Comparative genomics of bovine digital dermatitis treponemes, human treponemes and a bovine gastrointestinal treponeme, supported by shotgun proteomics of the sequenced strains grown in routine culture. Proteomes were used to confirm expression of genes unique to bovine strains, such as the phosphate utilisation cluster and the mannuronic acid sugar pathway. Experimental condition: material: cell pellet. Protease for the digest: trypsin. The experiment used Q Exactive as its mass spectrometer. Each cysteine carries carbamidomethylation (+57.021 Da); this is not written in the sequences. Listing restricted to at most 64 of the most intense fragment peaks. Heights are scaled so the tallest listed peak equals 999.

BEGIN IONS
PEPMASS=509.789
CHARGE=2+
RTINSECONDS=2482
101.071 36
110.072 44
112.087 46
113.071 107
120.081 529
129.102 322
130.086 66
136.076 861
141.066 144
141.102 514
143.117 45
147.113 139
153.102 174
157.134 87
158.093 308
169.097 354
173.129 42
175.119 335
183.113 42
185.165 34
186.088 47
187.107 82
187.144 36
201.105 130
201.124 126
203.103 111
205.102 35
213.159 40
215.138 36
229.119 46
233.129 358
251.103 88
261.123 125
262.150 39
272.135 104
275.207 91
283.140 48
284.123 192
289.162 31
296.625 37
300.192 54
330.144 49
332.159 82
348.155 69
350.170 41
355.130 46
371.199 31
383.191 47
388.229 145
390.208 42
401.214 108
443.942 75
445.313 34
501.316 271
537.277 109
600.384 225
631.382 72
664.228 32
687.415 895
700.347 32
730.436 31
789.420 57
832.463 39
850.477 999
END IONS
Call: APYSVLVNR
P(correct): 99%
Lower-ranked matches: -
Modified residues: none | Share of listed intensity explained: 64% | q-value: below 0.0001 | Neutral mass: 1017.563 Da
Marked peaks:
850.477 y7
687.415 y6
136.076 Imm-Y
141.102 a2
233.129 int. PY-28
169.097 b2
175.119 y1
158.093 y1-17
501.316 y4
600.384 y5
388.229 y3
261.123 int. PY
272.135 y2-17
251.103 int. YS
187.107 int. SV
332.159 b3
348.155 int. PYS
300.192 int. SVL
330.144 int. PYS-18
112.087 Imm-R-17
350.170 int. YSV
213.159 int. VL
832.463 y7-18
185.165 int. VL-28
289.162 y2
371.199 y3-17